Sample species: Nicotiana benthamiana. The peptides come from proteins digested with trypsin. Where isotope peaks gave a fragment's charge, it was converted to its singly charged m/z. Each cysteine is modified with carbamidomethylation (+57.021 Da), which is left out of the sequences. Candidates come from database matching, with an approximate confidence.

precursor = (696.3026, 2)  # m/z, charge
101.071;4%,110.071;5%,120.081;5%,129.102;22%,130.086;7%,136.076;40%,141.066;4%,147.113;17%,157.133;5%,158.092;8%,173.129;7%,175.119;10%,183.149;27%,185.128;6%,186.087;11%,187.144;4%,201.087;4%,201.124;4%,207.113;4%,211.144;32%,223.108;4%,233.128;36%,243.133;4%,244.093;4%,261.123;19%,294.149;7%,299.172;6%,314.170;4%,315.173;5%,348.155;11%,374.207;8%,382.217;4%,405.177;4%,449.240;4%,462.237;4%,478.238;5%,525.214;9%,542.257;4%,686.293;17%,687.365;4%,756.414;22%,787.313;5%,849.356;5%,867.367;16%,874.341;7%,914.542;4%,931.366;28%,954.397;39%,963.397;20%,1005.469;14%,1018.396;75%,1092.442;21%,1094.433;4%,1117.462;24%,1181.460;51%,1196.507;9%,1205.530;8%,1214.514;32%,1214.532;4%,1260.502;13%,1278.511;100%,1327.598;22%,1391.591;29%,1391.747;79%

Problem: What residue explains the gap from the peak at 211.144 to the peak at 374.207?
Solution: That is a gap of 163.063, so it matches tyrosine (Y) (residue mass 163.063).

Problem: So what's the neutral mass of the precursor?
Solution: Result 1390.591 Da; calc: (m/z − 1.00728) × 2.

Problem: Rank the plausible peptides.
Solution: LPYSGSFDCAM(ox)K (near certain)

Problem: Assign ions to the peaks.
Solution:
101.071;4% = ?,110.071;5% = ?,120.081;5% = Imm-F,129.102;22% = y1-H2O,130.086;7% = y1-NH3,136.076;40% = Imm-Y,141.066;4% = ?,147.113;17% = y1,157.133;5% = ?,158.092;8% = ?,173.129;7% = ?,175.119;10% = ?,183.149;27% = a2,185.128;6% = ?,186.087;11% = ?,187.144;4% = ?,201.087;4% = ?,201.124;4% = ?,207.113;4% = ?,211.144;32% = b2,223.108;4% = ?,233.128;36% = internal PY-CO,243.133;4% = ?,244.093;4% = ?,261.123;19% = internal PY,294.149;7% = y2,299.172;6% = ?,314.170;4% = ?,315.173;5% = ?,348.155;11% = y3-NH3,374.207;8% = b3,382.217;4% = ?,405.177;4% = internal PYSG,449.240;4% = ?,462.237;4% = ?,478.238;5% = ?,525.214;9% = y4,542.257;4% = ?,686.293;17% = ?,687.365;4% = ?,756.414;22% = ?,787.313;5% = y6,849.356;5% = ?,867.367;16% = y8-CH4SO,874.341;7% = y7,914.542;4% = ?,931.366;28% = y8,954.397;39% = y9-CH4SO,963.397;20% = ?,1005.469;14% = ?,1018.396;75% = y9,1092.442;21% = ?,1094.433;4% = ?,1117.462;24% = y10-CH4SO,1181.460;51% = y10,1196.507;9% = ?,1205.530;8% = ?,1214.514;32% = y11-CH4SO,1214.532;4% = ?,1260.502;13% = y11-H2O,1278.511;100% = y11,1327.598;22% = ?,1391.591;29% = prec,1391.747;79% = ?

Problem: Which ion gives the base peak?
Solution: The m/z 1278.511 peak is y11, meaning the last 11 residues (PYSGSFDCAMK), charge 1+.

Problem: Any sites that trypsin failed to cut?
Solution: Zero.

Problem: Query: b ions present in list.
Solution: b2 and b3.